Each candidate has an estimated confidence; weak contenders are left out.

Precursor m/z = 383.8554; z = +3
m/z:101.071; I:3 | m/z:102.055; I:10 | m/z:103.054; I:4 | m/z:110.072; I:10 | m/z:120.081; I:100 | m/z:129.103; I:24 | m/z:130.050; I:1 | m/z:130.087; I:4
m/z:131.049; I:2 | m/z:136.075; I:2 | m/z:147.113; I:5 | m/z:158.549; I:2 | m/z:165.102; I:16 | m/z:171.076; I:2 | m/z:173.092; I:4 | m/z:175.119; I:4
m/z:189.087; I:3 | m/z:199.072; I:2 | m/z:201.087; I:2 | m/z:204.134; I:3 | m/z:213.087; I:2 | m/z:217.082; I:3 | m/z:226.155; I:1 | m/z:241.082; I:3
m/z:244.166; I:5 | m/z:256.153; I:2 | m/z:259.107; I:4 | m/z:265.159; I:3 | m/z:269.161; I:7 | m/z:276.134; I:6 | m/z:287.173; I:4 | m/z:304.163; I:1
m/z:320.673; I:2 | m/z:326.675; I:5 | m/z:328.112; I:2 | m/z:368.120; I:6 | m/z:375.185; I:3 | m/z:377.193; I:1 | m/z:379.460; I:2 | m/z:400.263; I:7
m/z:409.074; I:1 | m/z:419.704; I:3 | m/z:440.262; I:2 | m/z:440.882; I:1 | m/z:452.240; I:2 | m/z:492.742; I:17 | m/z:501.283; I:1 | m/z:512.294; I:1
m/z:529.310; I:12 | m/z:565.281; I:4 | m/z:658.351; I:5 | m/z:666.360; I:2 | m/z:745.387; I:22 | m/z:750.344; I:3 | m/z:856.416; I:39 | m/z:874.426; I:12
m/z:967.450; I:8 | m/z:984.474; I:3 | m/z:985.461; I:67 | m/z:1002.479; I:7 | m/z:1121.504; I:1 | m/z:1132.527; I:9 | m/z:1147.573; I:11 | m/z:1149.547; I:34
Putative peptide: FQESEERPK [near certain, 99%]
Molecular formula: C49H76N14O18
Share of listed intensity explained: 74%
Bond coverage: 8 of 8
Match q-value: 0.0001
Protein: Heat shock 70 kDa protein 4 (HSPA4, P34932)
Protein positions: 689-697
Interpreted peaks: 101.071 is imm(Q), 102.055 is imm(E), 120.081 is imm(F), 129.103 is y1-H2O, 130.087 is y1-NH3, 147.113 is y1, 189.087 is internal ES-CO, 199.072 is internal ES-H2O, 217.082 is internal ES, 226.155 is y2-H2O, 244.166 is y2, 256.153 is y4-H2O++, 259.107 is b2-NH3, 265.159 is y4++, 276.134 is b2, 320.673 is y5-H2O++, 400.263 is y3, 492.742 is y8-H2O++, 529.310 is y4, 658.351 is y5, 745.387 is y6, 856.416 is y7-H2O, 874.426 is y7, 984.474 is y8-H2O, 985.461 is y8-NH3, 1002.479 is y8, 1149.547 is prec

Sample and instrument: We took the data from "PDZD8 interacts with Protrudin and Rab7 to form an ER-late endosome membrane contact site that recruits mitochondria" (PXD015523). The sample comes from Homo sapiens. The study identifies interaction partners of the ER protein PDZD8 and of Protrudin (ZFYVE27) to characterise an ER–late endosome membrane contact site. Endogenous proteins were immunoprecipitated from crosslinked HCT116 cells with anti-PDZD8 or anti-Protrudin antibodies, or without antibody as control, in three biological replicates each, and analysed by label-free mass spectrometry. Sample details: strain: HCT116; material: cells; treatment: DSP crosslinking; extract: immunoprecipitation, on-bead tryptic digest. The sample was digested using trypsin. The data come from Q Exactive Plus. These are deconvoluted peaks, so an ion of higher charge, the precursor included, can appear at its 1+ m/z.